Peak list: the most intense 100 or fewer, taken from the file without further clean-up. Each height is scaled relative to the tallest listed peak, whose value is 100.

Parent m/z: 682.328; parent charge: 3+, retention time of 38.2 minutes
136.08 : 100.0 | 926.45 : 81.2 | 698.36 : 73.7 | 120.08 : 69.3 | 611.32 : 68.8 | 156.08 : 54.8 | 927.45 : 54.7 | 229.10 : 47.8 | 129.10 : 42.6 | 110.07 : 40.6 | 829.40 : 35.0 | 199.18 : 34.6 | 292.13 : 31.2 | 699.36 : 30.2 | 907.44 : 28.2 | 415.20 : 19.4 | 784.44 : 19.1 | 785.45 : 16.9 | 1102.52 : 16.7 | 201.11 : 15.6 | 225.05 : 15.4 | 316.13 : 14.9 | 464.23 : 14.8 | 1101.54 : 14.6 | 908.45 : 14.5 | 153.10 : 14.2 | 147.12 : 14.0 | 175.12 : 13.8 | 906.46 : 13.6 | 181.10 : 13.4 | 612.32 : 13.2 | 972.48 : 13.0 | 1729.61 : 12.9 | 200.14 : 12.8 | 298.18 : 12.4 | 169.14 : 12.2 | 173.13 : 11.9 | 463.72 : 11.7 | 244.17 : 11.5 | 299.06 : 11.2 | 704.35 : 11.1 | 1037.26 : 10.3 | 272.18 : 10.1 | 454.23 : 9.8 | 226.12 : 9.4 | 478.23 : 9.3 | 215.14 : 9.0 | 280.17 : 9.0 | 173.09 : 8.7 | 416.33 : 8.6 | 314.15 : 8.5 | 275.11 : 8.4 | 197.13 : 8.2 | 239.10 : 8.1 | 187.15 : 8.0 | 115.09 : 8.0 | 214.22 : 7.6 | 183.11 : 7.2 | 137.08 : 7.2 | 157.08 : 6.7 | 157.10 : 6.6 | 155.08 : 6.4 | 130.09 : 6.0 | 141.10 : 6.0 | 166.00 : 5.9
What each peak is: y1 +H 156.08; y3 +SA 314.15; y4 +T 415.20; y6 +PV 611.32; y7 +S 698.36; y8 +M 829.40; y9 +P 926.45; y9++ 463.72; b8 972.48; y9-H2O 908.45; b4-NH3 464.23; b9-H2O 1101.54; b9-NH3 1102.52; int(PV-CO) 169.14; int(PV) 197.13; int(PM-CO) 201.11; int(PM) 229.10; int(PVT-H2O) 280.17; int(YQ) 292.13; int(PVT) 298.18; int(PMS) 316.13; immonium H 110.07; immonium F 120.08; immonium Y 136.08; immonium Y M+1 137.08; y1 M+1 157.08; y6 M+1 612.32; y7 M+1 699.36; y9 M+1 927.45
Hits:
1. QSHKYQAEFPMSPVTSAH: 0.90
Mods: none | Calculated monoisotopic mass: 2043.9473 Da | Intensity explained: 67% | Source protein: Leukocyte immunoglobulin-like receptor subfamily A member 3 (LILRA3, Q8N6C8) | Residues: 374-391 | Order taken from the database: Q1-E8, P13-V14, S16-A17

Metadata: In terms of species, the sample is from Homo sapiens. Ions fragmented via HCD.